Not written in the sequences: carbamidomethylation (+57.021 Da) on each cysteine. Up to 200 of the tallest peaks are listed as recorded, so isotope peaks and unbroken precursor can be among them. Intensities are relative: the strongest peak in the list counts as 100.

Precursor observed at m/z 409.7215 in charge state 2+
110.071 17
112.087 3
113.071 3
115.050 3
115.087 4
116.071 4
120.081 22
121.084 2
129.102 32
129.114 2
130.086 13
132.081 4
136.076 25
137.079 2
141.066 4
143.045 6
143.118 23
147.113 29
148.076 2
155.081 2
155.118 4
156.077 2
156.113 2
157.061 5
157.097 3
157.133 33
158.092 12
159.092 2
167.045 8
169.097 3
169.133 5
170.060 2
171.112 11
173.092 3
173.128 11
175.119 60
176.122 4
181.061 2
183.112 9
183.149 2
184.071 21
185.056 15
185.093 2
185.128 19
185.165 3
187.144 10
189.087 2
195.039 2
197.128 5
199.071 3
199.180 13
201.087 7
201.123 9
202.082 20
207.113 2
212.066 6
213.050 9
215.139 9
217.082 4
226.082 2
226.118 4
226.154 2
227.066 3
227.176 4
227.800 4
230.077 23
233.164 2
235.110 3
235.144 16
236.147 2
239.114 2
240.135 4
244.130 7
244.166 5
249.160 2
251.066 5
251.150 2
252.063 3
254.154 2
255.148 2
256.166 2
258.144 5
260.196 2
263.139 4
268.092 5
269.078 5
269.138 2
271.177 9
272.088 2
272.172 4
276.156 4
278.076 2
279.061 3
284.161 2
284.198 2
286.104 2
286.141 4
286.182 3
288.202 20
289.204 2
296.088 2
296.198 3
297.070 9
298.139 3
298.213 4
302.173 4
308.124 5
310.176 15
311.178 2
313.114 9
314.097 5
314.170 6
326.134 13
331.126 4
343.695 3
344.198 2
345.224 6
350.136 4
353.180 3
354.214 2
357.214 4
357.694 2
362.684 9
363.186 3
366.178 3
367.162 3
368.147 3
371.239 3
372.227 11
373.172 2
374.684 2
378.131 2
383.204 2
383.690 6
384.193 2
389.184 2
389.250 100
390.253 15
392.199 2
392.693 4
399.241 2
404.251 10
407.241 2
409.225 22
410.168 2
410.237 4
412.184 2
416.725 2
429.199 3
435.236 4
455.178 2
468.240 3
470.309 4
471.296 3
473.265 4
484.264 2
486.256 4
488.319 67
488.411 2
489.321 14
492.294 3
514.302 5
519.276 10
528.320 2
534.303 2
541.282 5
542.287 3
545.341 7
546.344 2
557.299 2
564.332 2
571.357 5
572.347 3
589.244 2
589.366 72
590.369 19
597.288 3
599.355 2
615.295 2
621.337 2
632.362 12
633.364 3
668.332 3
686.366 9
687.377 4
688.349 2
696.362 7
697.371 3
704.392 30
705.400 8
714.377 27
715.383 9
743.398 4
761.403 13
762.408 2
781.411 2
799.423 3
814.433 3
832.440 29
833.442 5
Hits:
1. NDTVTIR (medium)
2. NDTVTLR (very low)
These differ only by I and L, which have the same mass.
Ion assignments, assuming the first: 175.119: y1; 288.202: y2; 389.250: y3; 488.319: y4; 589.366: y5; 704.392: y6; 230.077: b2; 331.126: b3; 158.092: y1-17; 271.177: y2-17; 371.239: y3-18; 372.227: y3-17; 470.309: y4-18; 471.296: y4-17; 571.357: y5-18; 286.182: y5-18^2; 343.695: y6-18^2; 212.066: b2-18; 213.050: b2-17; 313.114: b3-18; 314.097: b3-17; 412.184: b4-18; 202.082: a2; 284.161: int TVT-18; 302.173: int TVT; 112.087: imm(R-17); 129.114: imm(R); 176.122: y1 13C; 289.204: y2 13C; 344.198: y6-18^2 13C; 390.253: y3 13C; 489.321: y4 13C; 590.369: y5 13C; 705.400: y6 13C
Further peaks fit a co-eluting peptide: VAILAELDKEK, 3+, precursor 410.24. Ions: 147.113: y1; 171.112: b2; 276.156: y2; 284.198: b3; 404.251: y3; 519.276: y4; 632.362: y5; 761.403: y6; 832.440: y7

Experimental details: Sample source (organism): Mus musculus. Cleavage enzyme: trypsin. Instrument and fragmentation method: Orbitrap Exploris 480, HCD.